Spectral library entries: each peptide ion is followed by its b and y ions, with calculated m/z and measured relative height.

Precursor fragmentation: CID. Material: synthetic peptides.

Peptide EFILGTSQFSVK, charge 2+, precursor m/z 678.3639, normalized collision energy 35
[246.181, 33] = y2
[277.118, 178] = b2
[333.213, 72] = y3
[348.190, 1] = y6 2+
[390.202, 263] = b3
[480.282, 118] = y4
[483.766, 55] = y9 2+
[503.286, 186] = b4
[540.308, 98] = y10 2+
[560.308, 70] = b5
[608.340, 64] = y5
[613.843, 16] = y11 2+
[661.356, 443] = b6
[695.372, 279] = y6
[748.388, 12] = b7
[796.420, 185] = y7
[853.441, 999] = y8
[876.446, 45] = b8
[966.525, 510] = y9
[1023.515, 51] = b9
[1079.609, 98] = y10
[1110.547, 31] = b10
[1209.615, 45] = b11

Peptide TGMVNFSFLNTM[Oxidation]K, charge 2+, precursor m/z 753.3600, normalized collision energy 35
[290.117, 179] = b3
[294.148, 48] = y2
[385.199, 24] = y6 2+
[389.185, 189] = b4
[395.196, 157] = y3
[502.250, 194] = y8 2+
[503.228, 286] = b5
[509.239, 495] = y4
[559.271, 147] = y9 2+
[622.323, 480] = y5
[650.297, 389] = b6
[674.325, 436] = y11 2+
[702.836, 109] = y12 2+
[737.329, 893] = b7
[769.391, 329] = y6
[856.423, 869] = y7
[884.397, 69] = b8
[997.481, 213] = b9
[1003.492, 543] = y8
[1111.524, 93] = b10
[1117.535, 999] = y9
[1212.572, 37] = b11
[1216.603, 210] = y10
[1347.644, 9] = y11
[1359.607, 135] = b12
[1404.665, 10] = y12

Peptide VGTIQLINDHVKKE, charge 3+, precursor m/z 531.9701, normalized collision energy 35
[148.060, 1] = y1
[157.097, 18] = b2
[202.629, 1] = y3 2+
[252.163, 3] = y4 2+
[258.145, 60] = b3
[276.155, 40] = y2
[320.692, 177] = y5 2+
[371.229, 39] = b4
[378.206, 251] = y6 2+
[404.250, 31] = y3
[435.227, 207] = y7 2+
[491.769, 306] = y8 2+
[499.287, 88] = b5
[503.319, 33] = y4
[546.296, 42] = b10 2+
[595.830, 82] = b11 2+
[612.341, 999] = y10 2+
[612.372, 999] = b6
[640.378, 59] = y5
[659.878, 70] = b12 2+
[668.883, 463] = y11 2+
[719.407, 414] = y12 2+
[723.925, 96] = b13 2+
[725.456, 109] = b7
[747.917, 617] = y13 2+
[755.405, 480] = y6
[839.499, 80] = b8
[869.448, 30] = y7
[954.525, 13] = b9
[982.532, 8] = y8
[1091.584, 3] = b10
[1095.616, 5] = y9
[1190.653, 2] = b11
[1223.674, 1] = y10
[1318.748, 1] = b12
[1336.758, 1] = y11

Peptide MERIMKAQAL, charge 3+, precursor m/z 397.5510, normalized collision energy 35
[132.102, 54] = y1
[203.139, 18] = y2
[209.099, 3] = b3 2+
[261.090, 15] = b2
[265.641, 6] = b4 2+
[265.668, 6] = y5 2+
[387.731, 1] = y7 2+
[395.209, 1] = b6 2+
[402.235, 2] = y4
[417.191, 9] = b3
[430.728, 9] = b7 2+
[465.781, 66] = y8 2+
[494.757, 45] = b8 2+
[530.276, 999] = b4
[530.303, 999] = y9 2+
[530.330, 999] = y5
[661.316, 76] = b5
[661.370, 76] = y6
[774.454, 1] = y7
[789.411, 3] = b6
[860.448, 6] = b7
[930.555, 1] = y8

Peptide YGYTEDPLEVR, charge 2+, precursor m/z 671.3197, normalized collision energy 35
[221.092, 44] = b2
[274.187, 186] = y2
[307.187, 3] = y5 2+
[384.155, 175] = b3
[403.230, 86] = y3
[429.222, 4] = y7 2+
[479.746, 14] = y8 2+
[485.203, 127] = b4
[516.314, 26] = y4
[561.277, 402] = y9 2+
[589.788, 19] = y10 2+
[613.367, 999] = y5
[614.246, 470] = b5
[728.394, 790] = y6
[729.273, 662] = b6
[826.325, 4] = b7
[857.436, 677] = y7
[939.409, 60] = b8
[958.484, 840] = y8
[1068.452, 149] = b9
[1121.547, 87] = y9
[1167.520, 74] = b10
[1178.569, 80] = y10

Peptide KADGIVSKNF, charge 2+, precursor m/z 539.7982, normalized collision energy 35
[166.086, 170] = y1
[200.139, 198] = b2
[243.140, 19] = b5 2+
[280.129, 281] = y2
[315.166, 862] = b3
[336.190, 21] = b7 2+
[354.208, 43] = y6 2+
[372.188, 32] = b4
[400.237, 104] = b8 2+
[408.224, 135] = y3
[440.232, 83] = y8 2+
[457.259, 999] = b9 2+
[475.751, 97] = y9 2+
[485.272, 341] = b5
[495.256, 443] = y4
[584.340, 425] = b6
[594.325, 176] = y5
[671.372, 294] = b7
[707.409, 55] = y6
[764.430, 964] = y7
[799.467, 960] = b8
[879.457, 476] = y8
[913.510, 117] = b9
[950.494, 322] = y9

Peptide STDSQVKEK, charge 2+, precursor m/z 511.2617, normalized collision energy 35
[147.113, 105] = y1
[189.087, 240] = b2
[252.163, 36] = y4 2+
[276.155, 264] = y2
[304.114, 159] = b3
[316.192, 62] = y5 2+
[359.708, 220] = y6 2+
[391.146, 162] = b4
[404.250, 408] = y3
[417.222, 988] = y7 2+
[438.209, 368] = b8 2+
[467.746, 797] = y8 2+
[503.319, 999] = y4
[519.205, 61] = b5
[618.273, 281] = b6
[631.377, 206] = y5
[718.409, 708] = y6
[746.368, 126] = b7
[833.436, 774] = y7
[875.411, 596] = b8
[934.484, 4] = y8

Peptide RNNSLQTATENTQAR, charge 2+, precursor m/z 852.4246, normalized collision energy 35
[246.156, 23] = y2
[271.151, 45] = b2
[374.215, 41] = y3
[385.194, 92] = b3
[410.201, 33] = y7 2+
[472.226, 131] = b4
[475.262, 124] = y4
[496.244, 11] = y9 2+
[558.276, 35] = b10 2+
[560.273, 12] = y10 2+
[585.310, 170] = b5
[589.305, 999] = y5
[615.297, 11] = b11 2+
[616.815, 42] = y11 2+
[660.331, 8] = y12 2+
[665.821, 143] = b12 2+
[713.369, 535] = b6
[717.353, 29] = y13 2+
[718.348, 107] = y6
[765.369, 71] = b14 2+
[774.374, 28] = y14 2+
[814.417, 439] = b7
[819.396, 238] = y7
[885.454, 459] = b8
[890.433, 266] = y8
[986.501, 348] = b9
[991.480, 232] = y9
[1115.544, 961] = b10
[1119.539, 214] = y10
[1229.587, 193] = b11
[1232.623, 244] = y11
[1319.655, 158] = y12
[1330.635, 160] = b12
[1433.698, 150] = y13
[1458.693, 132] = b13
[1529.730, 426] = b14
[1547.741, 400] = y14

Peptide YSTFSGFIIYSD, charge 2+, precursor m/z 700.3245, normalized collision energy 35
[221.077, 36] = y2
[251.103, 113] = b2
[352.150, 51] = b3
[384.140, 275] = y3
[497.224, 301] = y4
[499.219, 129] = b4
[586.251, 392] = b5
[610.308, 561] = y5
[643.272, 758] = b6
[757.377, 189] = y6
[790.341, 242] = b7
[814.398, 230] = y7
[901.430, 351] = y8
[903.425, 999] = b8
[1016.509, 383] = b9
[1048.499, 161] = y9
[1149.546, 147] = y10
[1179.572, 54] = b10
[1236.578, 21] = y11
[1266.604, 23] = b11

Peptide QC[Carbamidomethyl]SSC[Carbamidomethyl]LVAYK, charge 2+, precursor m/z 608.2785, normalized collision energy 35
[289.096, 84] = b2
[297.186, 11] = y5 2+
[310.176, 233] = y2
[376.129, 20] = b3
[377.202, 36] = y6 2+
[381.213, 999] = y3
[420.718, 22] = y7 2+
[463.161, 34] = b4
[464.234, 69] = y8 2+
[480.282, 301] = y4
[544.249, 196] = y9 2+
[593.366, 286] = y5
[736.275, 17] = b6
[753.396, 214] = y6
[835.344, 49] = b7
[840.428, 171] = y7
[906.381, 20] = b8
[927.460, 383] = y8
[1069.444, 86] = b9
[1087.491, 47] = y9

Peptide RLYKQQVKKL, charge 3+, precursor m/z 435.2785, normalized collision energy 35
[132.102, 44] = y1
[135.600, 3] = b2 2+
[194.650, 1] = y3 2+
[217.132, 1] = b3 2+
[244.184, 7] = y4 2+
[260.197, 157] = y2
[270.192, 46] = b2
[281.179, 20] = b4 2+
[308.213, 13] = y5 2+
[345.208, 119] = b5 2+
[372.242, 99] = y6 2+
[388.292, 65] = y3
[409.238, 47] = b6 2+
[433.256, 3] = b3
[458.772, 111] = b7 2+
[487.360, 85] = y4
[522.819, 706] = b8 2+
[561.351, 513] = b4
[574.364, 37] = y9 2+
[586.867, 999] = b9 2+
[615.419, 88] = y5
[689.409, 38] = b5
[743.477, 19] = y6
[817.468, 21] = b6
[871.572, 4] = y7
[916.536, 75] = b7
[1034.636, 2] = y8
[1044.631, 17] = b8

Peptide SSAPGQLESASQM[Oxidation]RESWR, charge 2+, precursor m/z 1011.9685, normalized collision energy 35
[361.198, 38] = y2
[400.183, 5] = b5
[448.230, 441] = y3
[528.241, 29] = b6
[577.273, 229] = y4
[627.288, 409] = y10 2+
[641.325, 74] = b7
[691.810, 103] = y11 2+
[723.836, 45] = b14 2+
[733.374, 104] = y5
[748.352, 115] = y12 2+
[770.368, 190] = b8
[788.357, 37] = b15 2+
[812.381, 38] = y13 2+
[831.873, 8] = b16 2+
[840.892, 167] = y14 2+
[857.400, 999] = b9
[880.409, 282] = y6
[889.418, 642] = y15 2+
[924.913, 299] = b17 2+
[924.937, 299] = y16 2+
[928.437, 106] = b10
[968.453, 218] = y17 2+
[1015.469, 57] = b11
[1095.500, 78] = y8
[1143.528, 34] = b12
[1253.569, 580] = y10
[1382.612, 132] = y11
[1446.664, 117] = b14
[1575.707, 441] = b15
[1662.739, 151] = b16
[1680.776, 42] = y14
[1848.818, 325] = b17
[1848.866, 325] = y16

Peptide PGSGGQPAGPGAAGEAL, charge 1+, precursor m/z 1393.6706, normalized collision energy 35
[460.240, 5] = y5
[484.215, 54] = b6
[531.277, 3] = y6
[581.268, 9] = b7
[588.299, 3] = y7
[652.305, 90] = b8
[685.352, 141] = y8
[709.326, 80] = b9
[742.373, 188] = y9
[806.379, 11] = b10
[813.410, 13] = y10
[863.401, 27] = b11
[910.463, 999] = y11
[934.438, 111] = b12
[1005.475, 204] = b13
[1038.521, 24] = y12
[1062.496, 40] = b14
[1095.543, 24] = y13
[1152.564, 32] = y14
[1191.539, 322] = b15
[1239.596, 54] = y15
[1262.576, 283] = b16
[1296.618, 32] = y16

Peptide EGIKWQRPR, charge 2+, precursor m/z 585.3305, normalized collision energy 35
[175.119, 19] = y1
[187.071, 19] = b2
[214.629, 5] = b4 2+
[272.172, 101] = y2
[278.669, 4] = y4 2+
[300.155, 11] = b3
[371.698, 38] = b6 2+
[371.709, 38] = y5 2+
[428.250, 44] = b4
[428.273, 44] = y3
[435.756, 71] = y6 2+
[492.299, 68] = y7 2+
[498.275, 63] = b8 2+
[520.809, 999] = y8 2+
[556.331, 135] = y4
[614.330, 26] = b5
[742.388, 121] = b6
[742.411, 121] = y5
[870.506, 25] = y6
[898.489, 106] = b7
[995.542, 69] = b8
[1040.611, 15] = y8